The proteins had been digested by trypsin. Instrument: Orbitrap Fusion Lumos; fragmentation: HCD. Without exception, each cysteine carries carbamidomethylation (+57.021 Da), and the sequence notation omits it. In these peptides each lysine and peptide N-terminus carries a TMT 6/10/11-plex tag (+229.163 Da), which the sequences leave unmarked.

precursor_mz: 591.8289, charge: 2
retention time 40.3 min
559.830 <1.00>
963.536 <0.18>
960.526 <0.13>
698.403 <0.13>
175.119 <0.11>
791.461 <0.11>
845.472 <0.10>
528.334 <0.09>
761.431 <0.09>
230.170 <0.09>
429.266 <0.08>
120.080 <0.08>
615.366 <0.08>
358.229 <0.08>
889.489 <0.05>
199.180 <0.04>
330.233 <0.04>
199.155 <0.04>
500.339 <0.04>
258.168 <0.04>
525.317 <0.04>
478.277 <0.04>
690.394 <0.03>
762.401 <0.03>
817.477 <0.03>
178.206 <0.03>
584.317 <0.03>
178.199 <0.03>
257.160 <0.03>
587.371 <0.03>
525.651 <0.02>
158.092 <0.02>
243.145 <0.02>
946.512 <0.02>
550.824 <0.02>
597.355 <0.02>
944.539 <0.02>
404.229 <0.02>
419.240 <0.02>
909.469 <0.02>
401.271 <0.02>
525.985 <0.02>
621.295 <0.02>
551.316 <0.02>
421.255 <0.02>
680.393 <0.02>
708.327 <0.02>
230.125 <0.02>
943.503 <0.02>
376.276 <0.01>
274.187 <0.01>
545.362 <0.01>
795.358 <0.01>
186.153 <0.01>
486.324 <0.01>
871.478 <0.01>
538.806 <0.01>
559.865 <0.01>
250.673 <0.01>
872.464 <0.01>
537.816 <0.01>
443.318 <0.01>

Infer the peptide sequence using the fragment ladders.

The precursor has m/z 591.8289 and charge 2+, which gives a neutral mass of 1181.643 Da.

y ladder, read from the C-terminal end, beginning with water plus a proton (19.018):
y1 175.119: +156.101 = R
y2 274.187: +99.068 = V
y3 421.255: +147.068 = F
Subtracting the last y ion from MH+: 761.40 = an open gap

b-ion ladder, read starting at the N-terminus, from a single proton (1.007):
b1 358.229: +357.222 = Q with the terminal +229.16
b2 429.266: +71.037 = A
b3 528.334: +99.068 = V
b4 615.366: +87.032 = S
b5 762.401: +147.035 = M(+15.99)
b6 909.469: +147.068 = F
Step from the last b ion to MH+ less water: 255.17 = tentatively R + V, order unknown

The peptide comes out as QAVSM[Oxidation]FVR, calculated mass 1181.643 Da.

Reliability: very strong, 99%
Matched peaks:
* 175.119 = y1
* 274.187 = y2
* 421.255 = y3
* 358.229 = b1
* 429.266 = b2
* 528.334 = b3
* 615.366 = b4
* 762.401 = b5
* 909.469 = b6
* 158.092 = y1-NH3
* 257.160 = y2-NH3
* 404.229 = y3-NH3
* 690.394 = y6-CH4SO
* 761.431 = y7-CH4SO
* 597.355 = b4-H2O
* 698.403 = b5-CH4SO
* 845.472 = b6-CH4SO
* 944.539 = b7-CH4SO
* 330.233 = a1
* 401.271 = a2
* 500.339 = a3
* 587.371 = a4
* 559.830 = precursor-CH4SO^2
* 120.080 = immonium F
* 230.170 = whole tag